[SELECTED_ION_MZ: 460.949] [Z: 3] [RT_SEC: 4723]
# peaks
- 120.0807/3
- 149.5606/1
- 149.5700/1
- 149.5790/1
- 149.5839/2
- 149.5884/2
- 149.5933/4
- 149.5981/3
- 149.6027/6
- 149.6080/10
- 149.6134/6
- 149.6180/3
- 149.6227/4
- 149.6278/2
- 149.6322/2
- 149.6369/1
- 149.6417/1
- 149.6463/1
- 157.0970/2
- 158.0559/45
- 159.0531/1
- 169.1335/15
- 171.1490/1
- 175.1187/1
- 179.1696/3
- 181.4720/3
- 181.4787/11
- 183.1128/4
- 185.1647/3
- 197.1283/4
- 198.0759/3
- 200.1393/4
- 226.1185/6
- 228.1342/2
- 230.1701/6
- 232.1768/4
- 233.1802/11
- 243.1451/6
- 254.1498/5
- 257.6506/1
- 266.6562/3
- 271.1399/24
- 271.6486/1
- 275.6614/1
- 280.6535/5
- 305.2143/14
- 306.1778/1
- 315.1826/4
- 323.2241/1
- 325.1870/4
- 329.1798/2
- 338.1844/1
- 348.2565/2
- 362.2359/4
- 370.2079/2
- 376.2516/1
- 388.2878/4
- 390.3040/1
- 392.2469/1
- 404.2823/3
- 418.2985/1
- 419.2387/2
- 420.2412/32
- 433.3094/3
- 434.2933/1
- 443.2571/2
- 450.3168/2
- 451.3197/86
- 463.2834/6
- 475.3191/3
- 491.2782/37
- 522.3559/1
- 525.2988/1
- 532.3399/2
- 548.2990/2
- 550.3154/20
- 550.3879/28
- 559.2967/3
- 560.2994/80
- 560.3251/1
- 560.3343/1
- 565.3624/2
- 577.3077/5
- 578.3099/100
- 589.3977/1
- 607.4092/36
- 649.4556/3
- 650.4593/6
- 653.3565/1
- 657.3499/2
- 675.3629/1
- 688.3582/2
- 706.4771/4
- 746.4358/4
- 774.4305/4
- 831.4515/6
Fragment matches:
| m/z | ion |
|---|---|
| 451.3197 | y1 +K[+304.2071] |
| 550.3879 | y2 +V |
| 607.4092 | y3 +G |
| 706.4771 | y4 +V |
| 420.2412 | b1 +[+304.2071]-D |
| 491.2782 | b2 +A |
| 578.3099 | b3 +S |
| 675.3629 | b4 +P |
| 774.4305 | b5 +V |
| 831.4515 | b6 +G |
| 433.3094 | y1-H2O |
| 434.2933 | y1-NH3 |
| 589.3977 | y3-H2O |
| 560.2994 | b3-H2O |
| 657.3499 | b4-H2O |
| 392.2469 | a1 |
| 463.2834 | a2 |
| 550.3154 | a3 |
| 746.4358 | a5 |
| 157.0970 | int. VG |
| 169.1335 | int. PV-CO |
| 197.1283 | int. PV |
| 254.1498 | int. PVG |
| 305.2143 | tag ion |
First choice: [+304.2071]-DASPVGVK[+304.2071]
Estimated confidence: 99%
Other possibilities: n/a
Share of listed intensity explained: 64%; Backbone bonds with an ion: 7 of 7; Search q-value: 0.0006; Protein: Voltage-dependent calcium channel gamma-2 subunit (Cacng2, O88602); Location: 251-258; Residues whose order the peaks leave open: none

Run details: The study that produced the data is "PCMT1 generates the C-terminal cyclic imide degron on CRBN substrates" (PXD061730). The study's record names Homo sapiens and Mus musculus. Sample details: run type: fraction series; material: hippocampus; tmt channels: wild type and Crbn knockout mice (4 each); fraction: 4. For digestion, trypsin was used. Recorded with HCD fragmentation (instrument: Orbitrap Eclipse).